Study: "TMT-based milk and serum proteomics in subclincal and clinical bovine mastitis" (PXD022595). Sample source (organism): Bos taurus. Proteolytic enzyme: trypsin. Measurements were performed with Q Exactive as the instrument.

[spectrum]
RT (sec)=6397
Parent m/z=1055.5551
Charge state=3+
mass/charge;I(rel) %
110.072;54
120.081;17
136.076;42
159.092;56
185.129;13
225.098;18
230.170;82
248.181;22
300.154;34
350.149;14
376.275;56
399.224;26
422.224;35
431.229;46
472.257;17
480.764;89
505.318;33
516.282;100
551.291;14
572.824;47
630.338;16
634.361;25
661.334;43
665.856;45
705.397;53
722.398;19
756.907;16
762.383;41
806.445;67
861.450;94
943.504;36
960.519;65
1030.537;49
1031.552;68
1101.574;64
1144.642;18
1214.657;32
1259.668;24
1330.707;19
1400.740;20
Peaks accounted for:
ion	m/z
y1 +K(tmt)	376.275
y2 +E	505.318
y3 +E	634.361
y4 +A	705.397
y5 +T	806.445
y6 +H	943.504
y6^2+	472.257
y7 +S	1030.537
y8 +A	1101.574
y8^2+	551.291
y9 +I	1214.657
y10 +W	1400.740
b4	661.334
b5 +T	762.383
b6 +V	861.450
b7 +V	960.519
b8 +A	1031.552
b9 +L	1144.642
b10 +D	1259.668
b11 +A	1330.707
int. AL	185.129
int. SH	225.098
int. ALD	300.154
int. YW	350.149
int. VALD	399.224
H immonium	110.072
Y immonium	136.076
W immonium	159.092
whole tag	230.170
Leading candidate: (tmt)-STQDTVVALDALSAYWIASHTAEEK(tmt)
Reliability: moderate
Not ruled out: none